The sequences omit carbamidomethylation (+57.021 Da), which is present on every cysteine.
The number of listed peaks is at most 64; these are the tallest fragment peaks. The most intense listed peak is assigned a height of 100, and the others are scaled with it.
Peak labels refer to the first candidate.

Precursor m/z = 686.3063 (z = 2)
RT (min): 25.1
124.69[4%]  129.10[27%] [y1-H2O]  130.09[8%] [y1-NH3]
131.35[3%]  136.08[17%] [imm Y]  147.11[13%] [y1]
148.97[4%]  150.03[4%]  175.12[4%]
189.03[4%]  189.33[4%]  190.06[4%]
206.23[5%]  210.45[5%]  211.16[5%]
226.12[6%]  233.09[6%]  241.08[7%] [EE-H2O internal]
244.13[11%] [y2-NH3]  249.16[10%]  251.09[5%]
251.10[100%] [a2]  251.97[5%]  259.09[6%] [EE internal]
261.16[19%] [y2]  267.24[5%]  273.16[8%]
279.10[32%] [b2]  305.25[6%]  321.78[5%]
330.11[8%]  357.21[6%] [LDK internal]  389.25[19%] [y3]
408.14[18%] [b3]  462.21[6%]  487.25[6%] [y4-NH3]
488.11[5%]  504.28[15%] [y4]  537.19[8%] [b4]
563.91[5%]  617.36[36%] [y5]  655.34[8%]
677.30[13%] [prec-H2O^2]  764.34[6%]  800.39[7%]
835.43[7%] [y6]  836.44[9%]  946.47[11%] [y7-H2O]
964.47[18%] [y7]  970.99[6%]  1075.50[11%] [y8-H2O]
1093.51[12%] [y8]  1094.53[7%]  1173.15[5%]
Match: DYEEW[+31.9898]LDKNK
Confidence in the match: 90%
Mods: dioxidation on W5; Theoretical neutral mass: 1370.5990 Da; Mass error: -0.7 ppm; Intensity explained: 71%; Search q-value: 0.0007; Source protein: Candidate alpha amylase Glycoside hydrolase family 13 (Fjoh_1948, A5FII4); Location: 372-381; Species: Flavobacterium johnsoniae; Order taken from the database: D1-Y2

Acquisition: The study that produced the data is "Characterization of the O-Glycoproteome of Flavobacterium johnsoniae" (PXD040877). Species of origin: Flavobacterium johnsoniae UW101. The sample: strain: UW101; extract: SDS-PAGE gel bands, trypsin digest. The protease used was trypsin. The instrument was Orbitrap Fusion Lumos.